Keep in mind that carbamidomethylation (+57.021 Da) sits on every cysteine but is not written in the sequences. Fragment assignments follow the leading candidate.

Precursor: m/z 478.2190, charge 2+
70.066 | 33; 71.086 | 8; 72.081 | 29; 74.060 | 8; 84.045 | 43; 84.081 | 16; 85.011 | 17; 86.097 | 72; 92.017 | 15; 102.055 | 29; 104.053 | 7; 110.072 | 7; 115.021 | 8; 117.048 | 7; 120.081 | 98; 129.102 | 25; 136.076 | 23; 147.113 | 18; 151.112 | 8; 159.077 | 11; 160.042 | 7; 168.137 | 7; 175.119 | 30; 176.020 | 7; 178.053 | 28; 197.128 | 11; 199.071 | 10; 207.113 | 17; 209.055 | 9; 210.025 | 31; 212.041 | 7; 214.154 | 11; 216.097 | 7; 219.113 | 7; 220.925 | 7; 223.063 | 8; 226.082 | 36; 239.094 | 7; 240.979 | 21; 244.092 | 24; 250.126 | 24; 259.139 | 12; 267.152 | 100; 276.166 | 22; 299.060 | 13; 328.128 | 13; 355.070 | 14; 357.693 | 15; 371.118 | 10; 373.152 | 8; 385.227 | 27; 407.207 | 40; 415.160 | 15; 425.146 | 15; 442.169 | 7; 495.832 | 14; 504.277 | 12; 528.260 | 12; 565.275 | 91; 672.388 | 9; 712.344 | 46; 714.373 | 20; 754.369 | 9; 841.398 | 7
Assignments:
175.119: y1
276.166: y2
407.207: y3
565.275: y5
712.344: y6
244.092: b2
259.139: y2-NH3
226.082: b2-H2O
373.152: b3-H2O
102.055: a1
216.097: a2
74.060: imm T
84.045: imm E-H2O
104.053: imm M
120.081: imm F
Possible sequences: {"ENFSAMTR": "99%"}
Mods: none | Elemental formula: C39H62N12O14S | Precursor error: +0.6 ppm | Bonds covered: 5 of 7 | Source protein: Malate dehydrogenase (Mdh1, Q8MQS7) | Protein positions: 150-157 | Organism: Drosophila melanogaster | Order taken from the database: E1-N2, S4-A5

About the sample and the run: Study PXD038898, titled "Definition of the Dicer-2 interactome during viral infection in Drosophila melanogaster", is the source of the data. Species sampled: Drosophila melanogaster. Whole flies lysed, anti-GFP immunoprecipitation (uMACS), methanol/ammonium acetate precipitation, reduction-alkylation, trypsin digestion; nanoLC C18 reversed-phase, Q Exactive Plus, positive mode DDA, HCD; spectral counting. Sample details: material: whole adult flies; extract: anti-GFP immunoprecipitate. Digest: trypsin.